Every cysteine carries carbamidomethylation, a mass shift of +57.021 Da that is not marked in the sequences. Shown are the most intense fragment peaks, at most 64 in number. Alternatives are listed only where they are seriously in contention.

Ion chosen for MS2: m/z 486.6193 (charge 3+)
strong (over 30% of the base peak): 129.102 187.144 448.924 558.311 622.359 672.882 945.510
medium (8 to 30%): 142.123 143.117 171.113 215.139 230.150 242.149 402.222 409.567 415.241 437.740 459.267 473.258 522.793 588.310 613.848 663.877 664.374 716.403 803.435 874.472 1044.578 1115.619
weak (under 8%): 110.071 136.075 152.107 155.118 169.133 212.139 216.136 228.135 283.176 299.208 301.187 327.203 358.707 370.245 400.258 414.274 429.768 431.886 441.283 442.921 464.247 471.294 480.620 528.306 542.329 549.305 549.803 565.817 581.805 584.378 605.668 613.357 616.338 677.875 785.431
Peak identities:
171.113 y2-H2O
187.144 a2
212.139 internal-TK-H2O
215.139 b2
216.136 internal-SK
230.150 internal-TK
242.149 internal-AVA
283.176 internal-TKA-H2O
299.208 internal-KAV
301.187 internal-TKA
358.707 y6++
370.245 internal-KAVA
402.222 y7++
414.274 b4
415.241 y12+++
437.740 y8++
448.924 y13+++
459.267 y4
473.258 y9++
480.620 prec-H2O+++
522.793 y10++
549.305 y11-H2O++
549.803 y11-NH3++
558.311 y11++
584.378 b6
588.310 y5
613.357 y12-H2O++
613.848 y12-NH3++
622.359 y12++
663.877 b13++
664.374 y13-NH3++
672.882 y13++
716.403 y6
785.431 y7-H2O
803.435 y7
874.472 y8
945.510 y9
1044.578 y10
1115.619 y11
Sequence: ITKAVAASKERNGL (confidence 0.99)
Modifications: none
Molecular formula: C62H112N20O20
Calculated monoisotopic mass: 1456.8362 Da
Matched intensity: 78%
Bond coverage: 11 of 13
From protein: Histone H1.5 (H1-5, P16401)
Location: 47-60
Species: Homo sapiens

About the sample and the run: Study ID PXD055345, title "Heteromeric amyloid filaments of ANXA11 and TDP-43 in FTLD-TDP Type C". This sample is of Homo sapiens origin. Recorded for this sample: material: prefrontal cortex, sarkosyl-insoluble filament extract; clinical group: FTLD-TDP type C; extract: sarkosyl-insoluble, chymotrypsin digest; fraction: 4. The peptides result from digestion with chymotrypsin. The peptide ions were fragmented by HCD; the mass spectrometer was Q Exactive Plus.